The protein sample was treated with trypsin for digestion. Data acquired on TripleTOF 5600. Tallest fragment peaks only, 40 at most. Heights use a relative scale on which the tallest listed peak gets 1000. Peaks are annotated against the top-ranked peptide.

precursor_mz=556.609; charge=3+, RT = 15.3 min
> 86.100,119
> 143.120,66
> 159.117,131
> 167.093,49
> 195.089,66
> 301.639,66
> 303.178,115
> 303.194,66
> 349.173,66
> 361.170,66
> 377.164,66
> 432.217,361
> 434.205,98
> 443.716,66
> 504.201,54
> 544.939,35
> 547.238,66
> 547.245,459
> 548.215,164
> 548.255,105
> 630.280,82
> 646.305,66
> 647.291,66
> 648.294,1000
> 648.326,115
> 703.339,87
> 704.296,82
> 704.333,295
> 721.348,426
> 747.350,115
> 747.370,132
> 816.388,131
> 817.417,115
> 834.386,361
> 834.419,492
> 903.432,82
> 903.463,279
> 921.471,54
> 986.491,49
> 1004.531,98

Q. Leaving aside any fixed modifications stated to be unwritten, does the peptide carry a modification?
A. None.

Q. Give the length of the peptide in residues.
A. Peptide length = 17 residues.

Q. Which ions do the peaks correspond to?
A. 303.178 y3, 361.170 b8++, 377.164 b4-NH3, 432.217 y4, 547.238 b6-H2O, 547.245 y5, 548.215 b6-NH3, 630.280 y6-H2O, 646.305 b7-H2O, 647.291 b7-NH3, 648.294 y6, 703.339 b8-H2O, 721.348 b8, 747.350 b16++, 747.370 y7, 816.388 y8-H2O, 834.386 y8, 834.419 b9, 903.432 b10-H2O, 921.471 b10, 986.491 y10-H2O

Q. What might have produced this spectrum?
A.
1) QAGHGNVGISVTDEAGR (prob. 99%)

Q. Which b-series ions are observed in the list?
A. b8, b9, b10 and b16.

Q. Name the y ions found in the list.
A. y3, y4, y5, y6, y7 and y8.

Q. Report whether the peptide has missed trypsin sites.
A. Zero.

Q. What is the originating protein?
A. Filamin-A (MS3_01744, A0A094ZGB5), residues 820 to 836 (other genes whose proteins hold it: 1).